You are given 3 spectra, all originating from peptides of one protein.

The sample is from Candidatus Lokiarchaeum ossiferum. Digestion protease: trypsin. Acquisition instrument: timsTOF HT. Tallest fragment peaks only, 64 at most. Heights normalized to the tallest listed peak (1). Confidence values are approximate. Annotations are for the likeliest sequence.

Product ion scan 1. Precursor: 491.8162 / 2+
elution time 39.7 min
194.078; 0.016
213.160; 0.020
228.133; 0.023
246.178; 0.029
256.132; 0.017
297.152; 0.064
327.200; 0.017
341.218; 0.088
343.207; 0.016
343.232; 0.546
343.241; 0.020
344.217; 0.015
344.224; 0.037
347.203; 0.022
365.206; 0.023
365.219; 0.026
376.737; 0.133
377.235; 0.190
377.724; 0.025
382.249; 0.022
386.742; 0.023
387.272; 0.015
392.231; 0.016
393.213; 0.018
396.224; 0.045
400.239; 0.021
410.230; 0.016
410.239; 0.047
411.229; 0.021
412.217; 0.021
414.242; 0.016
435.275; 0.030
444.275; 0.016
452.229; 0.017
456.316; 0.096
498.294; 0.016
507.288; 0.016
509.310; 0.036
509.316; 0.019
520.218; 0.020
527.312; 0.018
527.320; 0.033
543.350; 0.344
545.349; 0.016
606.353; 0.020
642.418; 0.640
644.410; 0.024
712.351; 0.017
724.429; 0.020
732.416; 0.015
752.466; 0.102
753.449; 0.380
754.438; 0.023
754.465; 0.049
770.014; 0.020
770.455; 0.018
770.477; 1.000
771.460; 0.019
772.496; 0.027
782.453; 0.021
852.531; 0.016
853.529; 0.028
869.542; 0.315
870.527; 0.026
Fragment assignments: 213.160: b2 | 228.133: VQ internal | 246.178: y2 | 327.200: VQV internal | 341.218: b3 | 343.232: y3 | 376.737: y7-H2O^2 | 377.235: y7-NH3^2 | 435.275: y8^2 | 456.316: y4 | 509.310: b5-H2O | 527.320: b5 | 543.350: y5 | 642.418: y6 | 752.466: y7-H2O | 753.449: y7-NH3 | 770.477: y7 | 852.531: y8-NH3 | 869.542: y8
Suggested sequence: IVQVSIPVK
Est. probability: 0.99

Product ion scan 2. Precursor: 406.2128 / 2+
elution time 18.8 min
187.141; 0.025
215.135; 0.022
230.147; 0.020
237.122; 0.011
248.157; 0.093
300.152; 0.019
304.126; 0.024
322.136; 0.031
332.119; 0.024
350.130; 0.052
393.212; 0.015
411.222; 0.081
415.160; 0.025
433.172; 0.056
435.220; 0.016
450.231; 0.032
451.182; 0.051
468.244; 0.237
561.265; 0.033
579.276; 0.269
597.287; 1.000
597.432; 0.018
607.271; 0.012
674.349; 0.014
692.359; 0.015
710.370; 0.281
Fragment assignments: 187.141: a2 | 215.135: b2 | 230.147: y2-H2O | 248.157: y2 | 300.152: LEG internal | 304.126: GYT-H2O internal | 322.136: GYT internal | 350.130: EGY internal | 393.212: y3-H2O | 411.222: y3 | 450.231: y4-H2O | 451.182: EGYT internal | 468.244: y4 | 579.276: y5-H2O | 597.287: y5 | 692.359: y6-H2O | 710.370: y6
Suggested sequence: TLEGYTK
Est. probability: 0.99

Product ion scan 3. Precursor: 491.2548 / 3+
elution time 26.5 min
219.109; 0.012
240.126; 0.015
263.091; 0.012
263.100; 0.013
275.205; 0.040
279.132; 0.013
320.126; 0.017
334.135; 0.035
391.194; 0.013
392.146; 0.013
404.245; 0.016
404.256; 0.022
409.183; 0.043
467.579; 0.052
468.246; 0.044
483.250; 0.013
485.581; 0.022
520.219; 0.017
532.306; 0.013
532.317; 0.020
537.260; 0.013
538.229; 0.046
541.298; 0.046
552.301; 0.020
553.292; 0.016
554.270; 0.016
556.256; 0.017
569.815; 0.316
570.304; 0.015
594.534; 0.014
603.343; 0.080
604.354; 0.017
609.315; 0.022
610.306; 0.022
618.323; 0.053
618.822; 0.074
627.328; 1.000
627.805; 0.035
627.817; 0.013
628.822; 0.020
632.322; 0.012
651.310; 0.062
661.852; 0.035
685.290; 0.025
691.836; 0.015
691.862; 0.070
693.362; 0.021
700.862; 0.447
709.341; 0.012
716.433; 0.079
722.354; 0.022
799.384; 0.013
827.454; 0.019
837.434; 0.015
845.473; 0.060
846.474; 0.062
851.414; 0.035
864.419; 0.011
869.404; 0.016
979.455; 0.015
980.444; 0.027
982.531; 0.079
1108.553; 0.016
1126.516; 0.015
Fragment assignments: 219.109: b2 | 263.100: FD internal | 275.205: y2 | 334.135: b3 | 404.245: y3 | 409.183: DGVH internal | 483.250: y8-NH3^2 | 485.581: precursor-NH3^3 | 532.306: y4 | 541.298: y9^2 | 569.815: y10^2 | 603.343: y5 | 618.323: y11-H2O^2 | 618.822: y11-NH3^2 | 627.328: y11^2 | 691.862: y12-H2O^2 | 700.862: y12^2 | 716.433: y6 | 827.454: y7-H2O | 845.473: y7 | 846.474: y7 13C | 851.414: b8-H2O | 869.404: b8 | 982.531: y8
Suggested sequence: AFDGVHELAQEKK
Est. probability: 0.99

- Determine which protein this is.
  Glutamate dehydrogenase (NEF87_004432, A0ABY6HZ48).

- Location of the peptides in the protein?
  IVQVSIPVK (38-46), TLEGYTK (269-275), AFDGVHELAQEKK (380-392).

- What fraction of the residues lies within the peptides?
  Out of 418 residues, 29; that is 7%.